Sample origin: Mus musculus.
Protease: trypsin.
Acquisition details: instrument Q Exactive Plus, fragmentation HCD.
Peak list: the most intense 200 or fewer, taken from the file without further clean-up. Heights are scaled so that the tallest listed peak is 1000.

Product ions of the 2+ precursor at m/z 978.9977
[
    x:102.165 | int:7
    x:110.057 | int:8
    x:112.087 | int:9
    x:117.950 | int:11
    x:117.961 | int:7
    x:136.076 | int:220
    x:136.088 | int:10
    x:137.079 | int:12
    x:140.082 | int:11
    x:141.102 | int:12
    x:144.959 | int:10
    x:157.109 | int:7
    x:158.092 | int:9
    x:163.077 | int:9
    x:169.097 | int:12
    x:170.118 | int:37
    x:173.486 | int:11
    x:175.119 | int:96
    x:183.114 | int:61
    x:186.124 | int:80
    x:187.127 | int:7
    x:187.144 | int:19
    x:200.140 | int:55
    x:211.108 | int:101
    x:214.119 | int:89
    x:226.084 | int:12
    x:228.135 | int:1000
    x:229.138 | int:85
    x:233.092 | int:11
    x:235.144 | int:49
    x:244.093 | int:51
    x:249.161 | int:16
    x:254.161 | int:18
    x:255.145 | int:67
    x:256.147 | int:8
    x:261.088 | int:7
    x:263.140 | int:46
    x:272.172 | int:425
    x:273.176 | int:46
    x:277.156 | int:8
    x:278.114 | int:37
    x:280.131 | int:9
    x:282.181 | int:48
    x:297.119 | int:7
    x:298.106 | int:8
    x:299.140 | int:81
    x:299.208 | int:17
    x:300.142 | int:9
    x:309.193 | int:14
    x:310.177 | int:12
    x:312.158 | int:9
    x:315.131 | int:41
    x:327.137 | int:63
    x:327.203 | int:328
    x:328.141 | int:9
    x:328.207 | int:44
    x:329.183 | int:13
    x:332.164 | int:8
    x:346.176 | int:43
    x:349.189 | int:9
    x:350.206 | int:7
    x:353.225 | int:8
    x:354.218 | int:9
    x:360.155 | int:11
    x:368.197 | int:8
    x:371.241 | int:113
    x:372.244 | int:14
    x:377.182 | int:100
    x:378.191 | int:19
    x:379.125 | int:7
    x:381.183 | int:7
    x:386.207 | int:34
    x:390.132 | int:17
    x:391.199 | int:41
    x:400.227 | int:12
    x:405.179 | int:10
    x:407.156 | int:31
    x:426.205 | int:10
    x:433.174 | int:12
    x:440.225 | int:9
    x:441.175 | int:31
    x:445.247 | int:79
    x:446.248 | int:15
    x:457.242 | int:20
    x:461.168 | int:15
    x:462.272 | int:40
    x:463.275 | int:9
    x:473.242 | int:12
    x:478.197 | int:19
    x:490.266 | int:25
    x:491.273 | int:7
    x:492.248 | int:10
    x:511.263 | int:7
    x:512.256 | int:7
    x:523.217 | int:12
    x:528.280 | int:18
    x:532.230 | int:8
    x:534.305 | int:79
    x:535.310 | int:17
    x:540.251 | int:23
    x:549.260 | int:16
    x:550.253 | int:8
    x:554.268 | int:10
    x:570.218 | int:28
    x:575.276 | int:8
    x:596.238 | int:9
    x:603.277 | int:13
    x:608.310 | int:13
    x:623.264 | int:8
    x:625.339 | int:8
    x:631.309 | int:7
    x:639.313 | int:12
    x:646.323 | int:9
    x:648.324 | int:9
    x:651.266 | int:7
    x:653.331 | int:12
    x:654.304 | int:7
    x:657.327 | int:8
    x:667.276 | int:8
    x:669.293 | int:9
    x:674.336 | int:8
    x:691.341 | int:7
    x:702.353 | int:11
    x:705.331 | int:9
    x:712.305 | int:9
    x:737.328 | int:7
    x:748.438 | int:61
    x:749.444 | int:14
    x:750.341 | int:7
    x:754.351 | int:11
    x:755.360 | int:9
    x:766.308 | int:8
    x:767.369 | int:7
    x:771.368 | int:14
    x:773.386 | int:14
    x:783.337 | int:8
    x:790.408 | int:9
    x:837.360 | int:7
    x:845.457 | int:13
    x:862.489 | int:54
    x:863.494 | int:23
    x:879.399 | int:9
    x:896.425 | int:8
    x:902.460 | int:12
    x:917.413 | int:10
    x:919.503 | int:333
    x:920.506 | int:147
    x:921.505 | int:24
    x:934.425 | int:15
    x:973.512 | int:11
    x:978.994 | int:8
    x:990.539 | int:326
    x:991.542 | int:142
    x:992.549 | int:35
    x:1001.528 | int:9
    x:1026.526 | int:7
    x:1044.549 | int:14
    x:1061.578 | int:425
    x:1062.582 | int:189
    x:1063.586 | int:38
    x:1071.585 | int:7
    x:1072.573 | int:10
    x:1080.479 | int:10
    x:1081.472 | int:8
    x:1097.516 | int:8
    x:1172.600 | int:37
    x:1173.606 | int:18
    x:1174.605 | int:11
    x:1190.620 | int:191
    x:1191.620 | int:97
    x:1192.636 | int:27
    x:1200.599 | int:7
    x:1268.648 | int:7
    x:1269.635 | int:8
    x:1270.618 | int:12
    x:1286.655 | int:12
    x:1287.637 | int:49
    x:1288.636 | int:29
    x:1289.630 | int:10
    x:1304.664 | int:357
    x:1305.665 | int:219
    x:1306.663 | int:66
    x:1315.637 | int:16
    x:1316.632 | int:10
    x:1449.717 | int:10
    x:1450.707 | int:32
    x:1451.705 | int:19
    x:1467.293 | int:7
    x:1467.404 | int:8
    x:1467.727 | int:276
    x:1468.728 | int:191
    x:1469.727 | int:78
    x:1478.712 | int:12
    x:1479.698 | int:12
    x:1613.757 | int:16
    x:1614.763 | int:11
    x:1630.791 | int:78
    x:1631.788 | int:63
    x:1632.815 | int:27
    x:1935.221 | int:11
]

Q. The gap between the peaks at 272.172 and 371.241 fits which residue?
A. The separation is 99.069, consistent with valine (V) at residue mass 99.068.

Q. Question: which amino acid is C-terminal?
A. That is arginine (R).

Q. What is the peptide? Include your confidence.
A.
- INVYYNEAAGNK[hydroxyisobutyryl]YVPR (90%)

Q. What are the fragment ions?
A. b2 (228.135), y2 (272.172), y9 (1061.578), y11 (1304.664), y7 (919.503), b3 (327.203), y8 (990.539), y12 (1467.727), Y immonium (136.076), y11 M+1 (1305.665), y10 (1190.620), y12 M+1 (1468.728), y9 M+1 (1062.582), y7 M+1 (920.506), y8 M+1 (991.542), y3 (371.241), b2-NH3 (211.108), NVY internal (377.182), y10 M+1 (1191.620), y1 (175.119), NV internal (214.119), b2 M+1 (229.138), YY-CO internal (299.140), NV-CO internal (186.124), y4 (534.305), y13 (1630.791), y12 M+2 (1469.727), y2-NH3 (255.145), y11 M+2 (1306.663), y13 M+1 (1631.788), YY internal (327.137), y5 (748.438), a2 (200.140), NE internal (244.093), VY-CO internal (235.144), y11-NH3 (1287.637), y2 M+1 (273.176), VY internal (263.140), b3 M+1 (328.207), NEA internal (315.131), a4 (462.272), y9 M+2 (1063.586), y10-H2O (1172.600), YN internal (278.114), y8 M+2 (992.549), GNK[hydroxyisobutyryl] internal (386.207), y12-NH3 (1450.707), YNE internal (407.156), YYN internal (441.175), y11-NH3 M+1 (1288.636), YYNE internal (570.218), b4 (490.266), y7 M+2 (921.505), NVYY internal (540.251), AGNK[hydroxyisobutyryl] internal (457.242), y12-NH3 M+1 (1451.705), YNEA internal (478.197), y2-H2O (254.161), y10-H2O M+1 (1173.606), a3 (299.208), y4 M+1 (535.310), y13-NH3 (1613.757), y5 M+1 (749.444), y3 M+1 (372.244), b3-H2O (309.193), y9-NH3 (1044.549), y6-NH3 (845.457), NK[hydroxyisobutyryl] internal (329.183), Y immonium M+1 (137.079), b5 (653.331), y11-H2O (1286.655), NE-H2O internal (226.084), b4-NH3 (473.242), b3-NH3 (310.177), y8-NH3 (973.512), y13-NH3 M+1 (1614.763), y10-H2O M+2 (1174.605), y12-H2O (1449.717), VYY internal (426.205), NK[hydroxyisobutyryl]Y internal (492.248), y11-NH3 M+2 (1289.630), y3-NH3 (354.218), YY internal M+1 (328.141), a4 M+1 (463.275), R-NH3 immonium (112.087), YY-CO internal M+1 (300.142), b7-NH3 (879.399), y1-NH3 (158.092), b7 (896.425), precursor²⁺ (978.994), y2-NH3 M+1 (256.147), a5 (625.339), b6-NH3 (750.341), NV-CO internal M+1 (187.127), NEA-H2O internal (297.119), b6 (767.369), y1-H2O (157.109), b4 M+1 (491.273)

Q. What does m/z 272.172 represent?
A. m/z 272.172 represents y2, namely the last 2 residues (PR), charge 1+.

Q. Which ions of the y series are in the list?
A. y1, y2, y3, y4, y5, y7, y8, y9, y10, y11, y12 and y13.